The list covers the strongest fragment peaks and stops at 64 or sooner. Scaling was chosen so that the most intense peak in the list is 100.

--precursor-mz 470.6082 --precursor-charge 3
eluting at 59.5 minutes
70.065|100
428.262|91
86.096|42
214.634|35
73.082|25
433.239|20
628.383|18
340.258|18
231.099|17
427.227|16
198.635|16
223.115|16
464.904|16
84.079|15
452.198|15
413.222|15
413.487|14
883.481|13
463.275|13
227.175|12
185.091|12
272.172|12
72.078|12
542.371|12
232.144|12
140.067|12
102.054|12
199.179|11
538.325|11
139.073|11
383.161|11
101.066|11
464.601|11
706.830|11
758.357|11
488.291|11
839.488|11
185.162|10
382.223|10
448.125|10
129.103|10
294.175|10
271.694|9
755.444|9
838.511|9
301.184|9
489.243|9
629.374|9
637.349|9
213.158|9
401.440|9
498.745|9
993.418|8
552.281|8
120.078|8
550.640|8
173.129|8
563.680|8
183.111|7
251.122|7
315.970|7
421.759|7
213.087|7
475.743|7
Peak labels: imm. P (70.065) | imm. V (72.078) | imm. L/I (86.096) | a2 (185.162) | b2 (213.158) | y4 2+ (214.634) | y2 (232.144) | y4 (428.262) | y9 2+ (463.275) | p-H2O 3+ (464.601) | y6 (628.383) | y8 (838.511) | b9 (883.481)
Proposed peptides:
1) VLNTGSPITVPVGR, probability 0.99
PTMs: none
Elemental formula: C62H108N18O19
Calculated monoisotopic mass: 1408.8038 Da
Error: -0.7 ppm
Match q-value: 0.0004
Order not fixed by the main ion series: V1-L2, N3-G5, P7-I8, P11-V12, G13-R14

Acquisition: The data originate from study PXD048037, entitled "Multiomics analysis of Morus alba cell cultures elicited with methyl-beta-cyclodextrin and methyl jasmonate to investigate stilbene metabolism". Species of origin: Morus alba. Recorded for this sample: material: suspension culture cells; extract: total protein, phenol extraction, tryptic digest. Proteolytic enzyme: trypsin. Acquired on 6550 iFunnel Q-TOF LC/MS with CID.